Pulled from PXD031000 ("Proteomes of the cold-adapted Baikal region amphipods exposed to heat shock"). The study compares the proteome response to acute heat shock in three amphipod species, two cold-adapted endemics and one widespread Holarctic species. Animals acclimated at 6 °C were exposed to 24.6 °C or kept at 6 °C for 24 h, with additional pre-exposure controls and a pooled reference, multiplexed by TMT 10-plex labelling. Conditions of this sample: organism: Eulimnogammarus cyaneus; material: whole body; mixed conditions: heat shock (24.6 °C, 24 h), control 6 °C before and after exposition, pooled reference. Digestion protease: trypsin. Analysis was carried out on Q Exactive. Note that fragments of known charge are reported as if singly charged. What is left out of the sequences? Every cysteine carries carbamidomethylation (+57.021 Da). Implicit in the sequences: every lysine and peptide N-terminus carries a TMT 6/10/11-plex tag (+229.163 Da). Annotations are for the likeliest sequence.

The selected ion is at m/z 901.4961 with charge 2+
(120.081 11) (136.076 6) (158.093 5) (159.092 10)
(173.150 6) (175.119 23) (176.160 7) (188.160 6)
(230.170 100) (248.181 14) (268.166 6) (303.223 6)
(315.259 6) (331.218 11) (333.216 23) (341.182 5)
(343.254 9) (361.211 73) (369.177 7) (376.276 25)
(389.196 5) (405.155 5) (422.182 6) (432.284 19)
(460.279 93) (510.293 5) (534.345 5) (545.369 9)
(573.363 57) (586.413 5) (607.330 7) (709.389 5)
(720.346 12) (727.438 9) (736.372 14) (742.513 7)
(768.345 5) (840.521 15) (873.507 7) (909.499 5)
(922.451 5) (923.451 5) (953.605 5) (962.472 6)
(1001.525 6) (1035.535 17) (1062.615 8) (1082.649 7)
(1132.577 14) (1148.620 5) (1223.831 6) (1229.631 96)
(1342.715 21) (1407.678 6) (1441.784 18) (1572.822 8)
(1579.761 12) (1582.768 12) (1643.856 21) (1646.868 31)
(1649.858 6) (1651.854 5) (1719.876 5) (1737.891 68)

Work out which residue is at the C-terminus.
The residue is arginine (R).

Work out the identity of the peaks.
y1 175.119
y3 422.182
y6 720.346
y8 962.472
y10 1132.577
y11 1229.631
y12 1342.715
y13 1441.784
b1 361.211
b2 460.279
b3 573.363
b5 727.438
b6 840.521
b7 953.605
b8 1082.649
y1-NH3 158.093
y3-NH3 405.155
a1 333.216
a2 432.284
a3 545.369
int(LPG) 268.166
int(PGLLE) 510.293
tag ion 230.170

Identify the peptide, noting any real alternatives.
MVLPGLLEQAVSCR
Confidence in the match: near certain, 99%

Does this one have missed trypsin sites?
No missed cleavages.

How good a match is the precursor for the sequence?
Theoretical m/z 901.4969; mass error -0.9 ppm.